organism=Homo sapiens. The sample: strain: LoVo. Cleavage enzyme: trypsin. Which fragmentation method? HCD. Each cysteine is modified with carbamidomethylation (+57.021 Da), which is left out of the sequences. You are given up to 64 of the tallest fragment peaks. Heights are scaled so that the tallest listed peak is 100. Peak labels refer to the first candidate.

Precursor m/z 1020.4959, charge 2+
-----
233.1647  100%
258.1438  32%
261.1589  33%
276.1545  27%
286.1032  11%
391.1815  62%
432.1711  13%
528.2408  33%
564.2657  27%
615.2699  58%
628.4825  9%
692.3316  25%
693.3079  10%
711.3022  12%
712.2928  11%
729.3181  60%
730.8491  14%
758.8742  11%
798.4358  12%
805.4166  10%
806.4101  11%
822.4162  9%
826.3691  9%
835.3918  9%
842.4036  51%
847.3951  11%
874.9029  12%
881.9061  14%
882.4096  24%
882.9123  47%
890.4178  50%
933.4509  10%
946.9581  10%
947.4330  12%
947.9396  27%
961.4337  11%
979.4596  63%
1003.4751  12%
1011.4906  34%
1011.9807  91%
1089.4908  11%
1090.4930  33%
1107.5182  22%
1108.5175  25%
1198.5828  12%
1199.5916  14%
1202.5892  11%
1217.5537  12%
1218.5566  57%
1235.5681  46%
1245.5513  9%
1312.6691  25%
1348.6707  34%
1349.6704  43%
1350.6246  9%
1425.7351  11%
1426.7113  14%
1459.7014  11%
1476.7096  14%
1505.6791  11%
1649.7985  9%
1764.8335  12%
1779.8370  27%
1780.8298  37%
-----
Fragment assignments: a2 = 233.1647; y2-H2O = 258.1438; b2 = 261.1589; y2 = 276.1545; y3 = 391.1815; internal SSEQ = 432.1711; y4 = 528.2408; b5 = 564.2657; y5 = 615.2699; b6 = 692.3316; y6-H2O = 711.3022; y6-NH3 = 712.2928; y6 = 729.3181; b7 = 805.4166; y7 = 842.4036; y15-NH3^2+ = 881.9061; y15-NH3^2+ isotope = 882.4096; b15^2+ = 882.9123; y15^2+ = 890.4178; b8 = 933.4509; y16^2+ = 946.9581; b16^2+ = 947.4330; b16^2+ isotope = 947.9396; y8-H2O = 961.4337; y8 = 979.4596; prec-H2O^2+ = 1011.4906; prec-NH3^2+ = 1011.9807; y9-H2O = 1089.4908; y9-NH3 = 1090.4930; y9 = 1107.5182; y9 isotope = 1108.5175; b10 = 1198.5828; b10 isotope = 1199.5916; y10-H2O = 1217.5537; y10-NH3 = 1218.5566; y10 = 1235.5681; y11 = 1348.6707; y11 isotope = 1349.6704; b12 = 1425.7351; y12-NH3 = 1459.7014; y12 = 1476.7096; b14 = 1649.7985; b15 = 1764.8335; y15 = 1779.8370; y15 isotope = 1780.8298
Proposed peptide: FISSEQLQQHLNSHDEK
Conf.: 99%
Modifications: none
Monoisotopic mass: 2038.9708 Da
Precursor error: +3.1 ppm
Explained intensity: 86%
Species: Homo sapiens
Measured neutral mass: 2038.977 Da
Stretches of unproven order: S3-E5